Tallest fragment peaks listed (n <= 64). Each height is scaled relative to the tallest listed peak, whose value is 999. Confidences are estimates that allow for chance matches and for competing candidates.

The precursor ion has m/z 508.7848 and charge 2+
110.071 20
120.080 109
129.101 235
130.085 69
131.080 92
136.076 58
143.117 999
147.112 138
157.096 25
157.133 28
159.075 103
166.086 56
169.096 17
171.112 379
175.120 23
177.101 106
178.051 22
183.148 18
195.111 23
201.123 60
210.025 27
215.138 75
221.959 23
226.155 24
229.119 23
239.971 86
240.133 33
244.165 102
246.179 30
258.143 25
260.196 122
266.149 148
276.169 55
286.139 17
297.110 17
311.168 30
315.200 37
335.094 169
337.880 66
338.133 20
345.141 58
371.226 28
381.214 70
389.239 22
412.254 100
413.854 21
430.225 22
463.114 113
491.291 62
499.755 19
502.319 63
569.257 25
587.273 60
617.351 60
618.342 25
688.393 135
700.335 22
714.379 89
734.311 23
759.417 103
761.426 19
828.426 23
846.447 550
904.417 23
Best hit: AVSAADLQ(deam)LK
Match confidence: 50%
Also possible: AVSAADIQ(deam)LK - 50%
The sequence fits with Ile and with Leu.
Explained peaks (first sequence):
- a2, 143.117
- y8, 846.447
- b2, 171.112
- y1-H2O, 129.101
- y1, 147.112
- y6, 688.393
- y2, 260.196
- int SA, 159.075
- y7, 759.417
- int SA-CO, 131.080
- y1-NH3, 130.085
- y4, 502.319
- y5, 617.351
- int DL-CO, 201.123
- int SAAD, 345.141
- b3-H2O, 240.133
- b4-H2O, 311.168
- y3-H2O, 371.226
- b3, 258.143
- int DL, 229.119
- y3, 389.239

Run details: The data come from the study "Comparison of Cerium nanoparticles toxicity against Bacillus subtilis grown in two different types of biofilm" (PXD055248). Source organism: Bacillus subtilis. The sample: strain: NCIB3610. The peptides result from digestion with trypsin. Run on Q Exactive.